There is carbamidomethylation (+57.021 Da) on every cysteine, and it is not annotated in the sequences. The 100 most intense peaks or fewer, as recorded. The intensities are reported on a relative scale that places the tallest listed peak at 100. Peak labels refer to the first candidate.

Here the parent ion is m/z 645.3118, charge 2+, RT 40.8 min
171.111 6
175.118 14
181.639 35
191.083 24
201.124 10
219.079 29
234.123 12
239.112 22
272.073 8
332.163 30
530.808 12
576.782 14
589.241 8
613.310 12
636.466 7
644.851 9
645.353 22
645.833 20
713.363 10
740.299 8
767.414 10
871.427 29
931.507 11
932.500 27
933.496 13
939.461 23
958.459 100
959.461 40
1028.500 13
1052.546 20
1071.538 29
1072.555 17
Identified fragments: 175.12 is y1 +R; 713.36 is y5; 871.43 is y7 +GT; 958.46 is y8 +S; 1071.54 is y9 +L; 219.08 is b2 +M(ox)A; 332.16 is b3 +L; 191.08 is a2; 613.31 is p-CH4SO(2+); 201.12 is LS internal; 959.46 is y8+i
Leading candidate: M(ox)ALSGTYFLDR [confident]
Modifications: oxidation on M1 | Formula: C57H88N14O18S | Monoisotopic mass: 1288.6122 Da | Error: -2.4 ppm | Intensity explained: 51% | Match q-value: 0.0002 | Protein match: 1-acyl-sn-glycerol-3-phosphate acyltransferase (SLC1, P33333) | Protein's organism: Saccharomyces cerevisiae | Observed mass: 1288.609 Da | Order taken from the database: M1-A2, G5-T6, Y7-D10

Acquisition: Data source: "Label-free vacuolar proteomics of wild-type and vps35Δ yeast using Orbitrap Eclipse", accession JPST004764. Organism(s): Saccharomyces cerevisiae. Sample details: strain: BY4741; material: isolated vacuoles; genotype: wild type; time: stationary phase. The proteins had been digested by trypsin. The spectra come from Orbitrap Eclipse, and fragmentation was by HCD.